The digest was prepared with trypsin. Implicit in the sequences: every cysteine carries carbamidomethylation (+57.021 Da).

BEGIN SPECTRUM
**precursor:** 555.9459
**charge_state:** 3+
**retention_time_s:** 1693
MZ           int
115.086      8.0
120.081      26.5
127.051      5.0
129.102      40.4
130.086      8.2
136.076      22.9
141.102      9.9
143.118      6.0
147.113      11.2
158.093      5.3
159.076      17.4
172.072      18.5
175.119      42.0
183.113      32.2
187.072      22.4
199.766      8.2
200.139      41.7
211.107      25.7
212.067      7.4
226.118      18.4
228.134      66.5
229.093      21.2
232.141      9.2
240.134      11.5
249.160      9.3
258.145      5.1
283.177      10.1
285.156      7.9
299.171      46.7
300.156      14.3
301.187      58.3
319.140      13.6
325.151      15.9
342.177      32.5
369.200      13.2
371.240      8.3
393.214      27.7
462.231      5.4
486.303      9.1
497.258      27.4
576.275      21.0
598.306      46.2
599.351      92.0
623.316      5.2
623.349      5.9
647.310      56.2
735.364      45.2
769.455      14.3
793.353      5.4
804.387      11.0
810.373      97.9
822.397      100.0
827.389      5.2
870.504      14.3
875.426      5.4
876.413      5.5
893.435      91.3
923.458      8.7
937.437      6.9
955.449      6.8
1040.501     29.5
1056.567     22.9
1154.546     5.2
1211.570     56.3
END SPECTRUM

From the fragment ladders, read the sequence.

The precursor appears at m/z 555.9459 with charge 3+; its neutral mass is 1664.816 Da.

The y ions, taken from the C-terminus, build up from water plus a proton (19.018):
y1 175.119: +156.101 = R
y3 369.200: +194.081 = possibly G + H (order not shown)
y4 497.258: +128.058 = Q
y5 598.306: +101.048 = T
y6 735.364: +137.058 = H
y7 822.397: +87.033 = S
y8 893.435: +71.038 = A
y9 1040.501: +147.066 = F
y10 1154.546: +114.045 = N
y11 1211.570: +57.024 = G
Gap between the last y ion and the whole peptide (MH+): 454.25 = an open gap

The b-ion series, read from the N-terminus, with a start of 1.007 (one proton):
b2 228.134: +227.127 = possibly A + R, or L/I + N, or Q + V (order not shown)
b3 342.177: +114.043 = N

Given the precursor mass, the b ion at 342.177 and the y ion at 1211.570 break bonds that are 113.08 apart: L/I

Reading, N- to C-terminus: {227.127}NLGNFASHTQ{194.081}R (unresolved stretches are given as masses). Leu and Ile weigh the same, so both are written L.

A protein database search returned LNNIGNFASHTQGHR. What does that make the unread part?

227.127 = LN (calculated 227.127)
194.081 = GH (calculated 194.080)
Calculated mass 1664.813 Da; observed 1664.816 Da.

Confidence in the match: almost certain
Annotation:
  120.081 immonium F
  158.093 y1-NH3
  159.076 int(AS)
  172.072 int(GN)
  175.119 y1
  200.139 a2
  211.107 b2-NH3
  228.134 b2
  229.093 int(NN)
  285.156 int(NIG)
  319.140 int(GNF)
  325.151 b3-NH3
  342.177 b3
  369.200 y3
  497.258 y4
  598.306 y5
  735.364 y6
  804.387 y7-H2O
  822.397 y7
  875.426 y8-H2O
  876.413 y8-NH3
  893.435 y8
  1040.501 y9
  1154.546 y10
  1211.570 y11